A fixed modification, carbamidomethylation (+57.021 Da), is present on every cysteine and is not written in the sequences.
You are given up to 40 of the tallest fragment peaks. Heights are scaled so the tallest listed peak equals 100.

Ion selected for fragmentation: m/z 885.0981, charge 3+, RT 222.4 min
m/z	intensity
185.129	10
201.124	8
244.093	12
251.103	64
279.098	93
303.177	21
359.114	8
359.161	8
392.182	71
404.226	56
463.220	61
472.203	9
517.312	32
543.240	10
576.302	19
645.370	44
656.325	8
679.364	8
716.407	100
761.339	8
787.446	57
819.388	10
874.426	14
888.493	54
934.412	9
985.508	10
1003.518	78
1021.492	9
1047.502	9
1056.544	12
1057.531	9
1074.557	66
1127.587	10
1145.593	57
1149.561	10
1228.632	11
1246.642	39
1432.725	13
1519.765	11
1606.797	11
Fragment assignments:
716.407 → y6
279.098 → b2
1003.518 → y9
392.182 → b3
1074.557 → y10
251.103 → a2
463.220 → b4
1145.593 → y11
787.446 → y7
404.226 → y3
888.493 → y8
645.370 → y5
1246.642 → y12
517.312 → y4
303.177 → y2
576.302 → b5
1432.725 → y13
244.093 → NE internal
1056.544 → y10-H2O
1519.765 → y14
1228.632 → y12-H2O
1606.797 → y15
819.388 → b7
1127.587 → y11-H2O
985.508 → y9-H2O
185.129 → IA internal
1047.502 → b9
472.203 → LNED internal
934.412 → b8
1057.531 → y10-NH3
201.124 → LS internal
Leading candidate: DYIALNEDLSSWTAADTAAQITQR [very high]
Theoretical neutral mass: 2652.2667 Da | Mass error: +2.2 ppm | Intensity explained: 93% | Backbone bonds with an ion: 20 of 23 | Order not shown by the fragments: D1-Y2, N6-E7, Q23-R24

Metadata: Material from Homo sapiens was analysed. Peptides were fragmented with HCD.